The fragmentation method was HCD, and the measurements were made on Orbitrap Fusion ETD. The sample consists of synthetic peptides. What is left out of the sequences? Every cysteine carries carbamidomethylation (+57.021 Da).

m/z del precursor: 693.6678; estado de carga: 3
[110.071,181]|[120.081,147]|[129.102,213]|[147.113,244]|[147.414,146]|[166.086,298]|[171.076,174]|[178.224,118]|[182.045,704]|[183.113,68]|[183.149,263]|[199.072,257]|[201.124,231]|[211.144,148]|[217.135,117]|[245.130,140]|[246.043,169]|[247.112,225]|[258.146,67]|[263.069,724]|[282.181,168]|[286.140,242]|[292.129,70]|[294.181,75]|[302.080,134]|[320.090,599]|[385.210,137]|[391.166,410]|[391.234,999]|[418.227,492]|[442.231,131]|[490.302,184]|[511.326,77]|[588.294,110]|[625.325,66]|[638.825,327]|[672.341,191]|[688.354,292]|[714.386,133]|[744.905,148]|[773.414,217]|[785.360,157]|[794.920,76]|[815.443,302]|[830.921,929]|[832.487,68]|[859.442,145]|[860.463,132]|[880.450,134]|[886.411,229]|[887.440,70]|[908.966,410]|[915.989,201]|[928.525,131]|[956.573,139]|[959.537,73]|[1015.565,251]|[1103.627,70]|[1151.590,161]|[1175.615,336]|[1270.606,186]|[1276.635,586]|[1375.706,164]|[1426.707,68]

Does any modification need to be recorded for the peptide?
Yes. Reportable: oxidation on M2 and deamidation on N5.

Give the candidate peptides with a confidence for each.
DM(+15.99)GVN(+0.98)GLVTCSLTSHVPFK, 99%

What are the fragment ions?
110.071 Imm-H, 120.081 Imm-F, 129.102 y1-H2O, 147.113 y1, 183.113 internal VT-H2O, 199.072 b2-CH4SO, 201.124 internal VT, 217.135 internal PF-CO, 245.130 internal PF, 263.069 b2, 286.140 internal N(+0.98)GL, 294.181 y2, 302.080 b3-H2O, 320.090 b3, 385.210 internal VN(+0.98)GL, 391.234 y3, 490.302 y4, 588.294 y10²⁺, 638.825 y11²⁺, 672.341 precursor-CH4SO³⁺, 688.354 y12²⁺, 714.386 y6, 744.905 y13²⁺, 773.414 y14²⁺, 785.360 b8-H2O, 815.443 y7, 830.921 y15²⁺, 880.450 y16²⁺, 908.966 y17²⁺, 928.525 y8, 1015.565 y9, 1276.635 y11, 1375.706 y12

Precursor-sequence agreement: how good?
The expected m/z is 693.6677, making the error +0.1 ppm.

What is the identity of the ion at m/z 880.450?
The ion at m/z 880.450 is y16²⁺, corresponding to the last 16 residues (VNGLVTCSLTSHVPFK), charge 2+.

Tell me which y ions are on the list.
y1, y2, y3, y4, y6, y7, y8, y9, y10, y11, y12, y13, y14, y15, y16 and y17.

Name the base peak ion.
Ion y3 is the peak at m/z 391.234: the last 3 residues (PFK), charge 1+.